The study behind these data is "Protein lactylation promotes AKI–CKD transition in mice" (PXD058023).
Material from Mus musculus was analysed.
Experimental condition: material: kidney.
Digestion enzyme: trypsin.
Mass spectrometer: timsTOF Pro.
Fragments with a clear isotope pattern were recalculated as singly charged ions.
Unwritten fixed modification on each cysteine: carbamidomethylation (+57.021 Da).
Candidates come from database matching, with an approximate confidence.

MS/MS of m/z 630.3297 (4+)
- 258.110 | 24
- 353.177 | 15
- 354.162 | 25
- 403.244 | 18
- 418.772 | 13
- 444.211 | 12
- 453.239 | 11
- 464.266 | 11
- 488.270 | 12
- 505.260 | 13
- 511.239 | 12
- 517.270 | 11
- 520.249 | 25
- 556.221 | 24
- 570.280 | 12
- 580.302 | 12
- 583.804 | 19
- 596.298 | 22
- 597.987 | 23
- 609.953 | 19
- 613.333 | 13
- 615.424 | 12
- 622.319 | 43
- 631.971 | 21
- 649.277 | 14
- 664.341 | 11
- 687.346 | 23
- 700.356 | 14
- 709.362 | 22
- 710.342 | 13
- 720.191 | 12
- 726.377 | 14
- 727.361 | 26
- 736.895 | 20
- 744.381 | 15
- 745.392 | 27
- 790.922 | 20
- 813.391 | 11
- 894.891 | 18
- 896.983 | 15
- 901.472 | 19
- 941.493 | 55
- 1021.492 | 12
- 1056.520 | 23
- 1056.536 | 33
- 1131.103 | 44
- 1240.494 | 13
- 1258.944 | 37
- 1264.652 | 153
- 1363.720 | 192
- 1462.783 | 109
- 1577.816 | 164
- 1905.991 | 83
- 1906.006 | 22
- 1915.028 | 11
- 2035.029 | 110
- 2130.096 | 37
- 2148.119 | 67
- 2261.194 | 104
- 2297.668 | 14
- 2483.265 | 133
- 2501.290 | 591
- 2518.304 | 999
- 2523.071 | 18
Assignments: 517.270 -> y5, 664.341 -> y6, 1264.652 -> y11, 1363.720 -> y12, 1462.783 -> y13, 488.270 -> y13(3+), 1577.816 -> y14, 597.987 -> y15(3+), 1905.991 -> y16, 2035.029 -> y17, 2148.119 -> y18, 2261.194 -> y19, 1131.103 -> y19(2+), 258.110 -> b2, 727.361 -> b6, 941.493 -> b7, 1056.520 -> b8, 2130.096 -> y18-H2O, 353.177 -> b3-H2O, 354.162 -> b3-NH3, 710.342 -> b6-NH3, 520.249 -> b8-NH3(2+), 2518.304 -> precursor, 444.211 -> internal NK[hydroxyisobutyryl]D
Interpretation: QEILENK[hydroxyisobutyryl]DVVVQHVHFDGLGR
Conf.: very likely
Molecular formula: C111H176N32O35
Calculated monoisotopic mass: 2517.2976 Da
Precursor mass error: -3.1 ppm
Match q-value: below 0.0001
Protein's organism: Mus musculus